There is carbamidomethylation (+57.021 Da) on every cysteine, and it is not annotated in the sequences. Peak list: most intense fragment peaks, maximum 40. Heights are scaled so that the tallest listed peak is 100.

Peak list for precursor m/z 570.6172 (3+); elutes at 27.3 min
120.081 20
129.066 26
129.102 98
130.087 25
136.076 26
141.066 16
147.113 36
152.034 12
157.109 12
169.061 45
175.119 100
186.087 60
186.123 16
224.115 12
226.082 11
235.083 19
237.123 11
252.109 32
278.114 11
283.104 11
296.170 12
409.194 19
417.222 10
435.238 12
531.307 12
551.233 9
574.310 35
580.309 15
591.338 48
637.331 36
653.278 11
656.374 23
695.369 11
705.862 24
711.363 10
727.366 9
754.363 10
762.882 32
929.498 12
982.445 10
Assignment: GQNHNVQGFHPYRR
Confidence: 99%
Monoisotopic mass: 1708.8295 Da | Matched intensity: 59% | From protein: DAZ-associated protein 1 (DAZAP1, Q96EP5) | Location: 394-407 | Precursor neutral mass: 1708.830 Da | Stretches of unproven order: G1-Q2, V6-F9, P11-R13
Interpreted peaks: y1 = 175.119, y4 = 591.338, y4 2+ = 296.170, y9 2+ = 580.309, y10 2+ = 637.331, y11 2+ = 705.862, y12 2+ = 762.882, b2 = 186.087, b5 = 551.233, b9 = 982.445, y1-H2O = 157.109, y4-NH3 = 574.310, y5-NH3 = 711.363, y12-NH3 2+ = 754.363, b2-NH3 = 169.061, b3-NH3 = 283.104, int(NH-CO) = 224.115, int(NH) = 252.109, int(PYR) = 417.222, immonium F = 120.081, immonium Y = 136.076

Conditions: Taxonomy: Homo sapiens. Recorded for this sample: material: cell line; strain: OVCAR5. The peptides come from proteins digested with trypsin. Fragmentation used: HCD.